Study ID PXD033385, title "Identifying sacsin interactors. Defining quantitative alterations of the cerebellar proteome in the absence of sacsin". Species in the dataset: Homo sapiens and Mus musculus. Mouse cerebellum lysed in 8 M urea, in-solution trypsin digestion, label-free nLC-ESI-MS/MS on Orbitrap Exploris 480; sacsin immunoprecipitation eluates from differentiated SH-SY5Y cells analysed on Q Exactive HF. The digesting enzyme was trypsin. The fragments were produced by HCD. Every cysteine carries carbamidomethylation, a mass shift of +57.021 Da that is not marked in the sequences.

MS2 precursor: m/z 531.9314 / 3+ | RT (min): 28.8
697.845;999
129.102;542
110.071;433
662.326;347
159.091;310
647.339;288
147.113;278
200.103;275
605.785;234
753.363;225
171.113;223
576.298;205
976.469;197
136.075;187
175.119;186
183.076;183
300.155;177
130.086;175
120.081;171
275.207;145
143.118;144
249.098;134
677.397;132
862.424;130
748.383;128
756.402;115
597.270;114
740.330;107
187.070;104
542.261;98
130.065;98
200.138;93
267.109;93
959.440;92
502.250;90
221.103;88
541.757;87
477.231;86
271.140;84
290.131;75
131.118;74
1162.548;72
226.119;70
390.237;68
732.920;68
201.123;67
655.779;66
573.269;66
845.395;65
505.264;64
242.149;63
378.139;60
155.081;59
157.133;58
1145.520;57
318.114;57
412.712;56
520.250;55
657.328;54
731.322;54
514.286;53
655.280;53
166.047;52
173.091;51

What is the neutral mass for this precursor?
Computed: 1592.772 Da. Method: (m/z − 1.00728) × 3.

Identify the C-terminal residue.
Arginine, written R.

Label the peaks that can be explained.
175.12: y1 +R; 412.71: y6²⁺; 477.23: y7²⁺ +E; 541.76: y8²⁺ +E; 605.79: y9²⁺ +Q; 662.33: y10²⁺ +L; 697.85: y11²⁺ +A; 200.10: b2 +AQ; 271.14: b3 +A; 597.27: y9-NH3²⁺; 753.36: y12-NH3²⁺; 183.08: b2-NH3; 136.08: imm. Y; 542.26: y8²⁺+i

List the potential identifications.
AQALQEECGYLRR
Certainty: 99%